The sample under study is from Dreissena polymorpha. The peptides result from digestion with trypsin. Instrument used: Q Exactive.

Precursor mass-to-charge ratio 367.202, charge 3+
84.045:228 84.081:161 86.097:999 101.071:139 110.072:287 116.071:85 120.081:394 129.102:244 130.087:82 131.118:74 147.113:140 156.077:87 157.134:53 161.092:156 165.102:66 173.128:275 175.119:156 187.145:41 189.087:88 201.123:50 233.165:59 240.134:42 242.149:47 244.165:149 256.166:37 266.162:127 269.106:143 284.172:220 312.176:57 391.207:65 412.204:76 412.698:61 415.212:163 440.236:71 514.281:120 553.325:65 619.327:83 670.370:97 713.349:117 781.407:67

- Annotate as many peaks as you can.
  147.113 = y_1; 284.172 = y_2; 415.212 = y_3; 514.281 = y_4; 670.370 = y_6; 189.087 = b_2; 129.102 = y_1-H2O; 130.087 = y_1-NH3; 266.162 = y_2-H2O; 781.407 = y_7-NH3; 391.207 = y_7-NH3^2; 161.092 = a_2; 173.128 = SL-CO internal; 201.123 = SL internal; 242.149 = LQ internal; 256.166 = GVV internal; 269.106 = MH internal; 84.045 = Q-NH3 immonium; 84.081 = K-NH3 immonium; 86.097 = L/I immonium; 101.071 = Q immonium; 110.072 = H immonium

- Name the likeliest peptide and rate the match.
  TSLQGVVMHK (99%)

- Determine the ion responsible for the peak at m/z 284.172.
  That peak, m/z 284.172, is y_2: the last 2 residues (HK), charge 1+.